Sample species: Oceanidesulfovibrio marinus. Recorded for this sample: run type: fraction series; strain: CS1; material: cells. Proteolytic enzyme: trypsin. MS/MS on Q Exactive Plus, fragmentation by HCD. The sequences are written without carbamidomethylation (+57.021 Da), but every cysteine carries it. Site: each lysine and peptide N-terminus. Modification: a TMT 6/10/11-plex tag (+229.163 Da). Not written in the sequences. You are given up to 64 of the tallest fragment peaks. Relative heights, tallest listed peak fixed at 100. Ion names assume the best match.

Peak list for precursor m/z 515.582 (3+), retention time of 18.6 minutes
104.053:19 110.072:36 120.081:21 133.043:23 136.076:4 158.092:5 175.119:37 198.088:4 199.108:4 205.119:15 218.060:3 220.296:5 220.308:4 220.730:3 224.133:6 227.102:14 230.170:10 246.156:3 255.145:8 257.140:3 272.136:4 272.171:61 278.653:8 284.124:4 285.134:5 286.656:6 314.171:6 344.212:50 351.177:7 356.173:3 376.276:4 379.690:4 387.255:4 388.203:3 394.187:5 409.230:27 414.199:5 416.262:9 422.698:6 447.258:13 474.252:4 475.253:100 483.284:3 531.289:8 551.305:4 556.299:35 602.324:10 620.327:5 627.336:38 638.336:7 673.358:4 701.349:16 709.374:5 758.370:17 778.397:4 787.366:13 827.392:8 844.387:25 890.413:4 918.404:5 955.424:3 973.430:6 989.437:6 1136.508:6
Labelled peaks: 175.12 y1, 272.17 y2, 409.23 y3, 205.12 y3^2, 556.30 y4, 278.65 y4^2, 627.34 y5, 314.17 y5^2, 787.37 y6, 394.19 y6^2, 844.39 y7, 422.70 y7^2, 973.43 y8, 344.21 b1, 475.25 b2, 701.35 b4, 758.37 b5, 918.40 b6, 989.44 b7, 1136.51 b8, 158.09 y1-NH3, 255.15 y2-NH3, 955.42 y8-H2O, 447.26 a2, 673.36 a4, 199.11 internal PE-CO, 218.06 internal GC, 227.10 internal PE, 257.14 internal FH-CO, 284.12 internal PEG, 285.13 internal FH, 356.17 internal AFH, 104.05 imm(M), 110.07 imm(H), 120.08 imm(F), 133.04 imm(C(cam)), 230.17 cleaved tag
Candidate peptides:
1) NMPEGCAFHPR, confident
Modifications: only the fixed ones; Elemental formula: C63[13C]4H102N19[15N]O18S2; Calculated mass: 1543.7227 Da; Bonds covered: 10 of 10; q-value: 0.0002; Source protein: ABC transporter ATP-binding protein (DQK91_19540, A0A6P1ZCY3); Residues: 287-297; Measured neutral mass: 1543.724 Da; Residues whose order the peaks leave open: none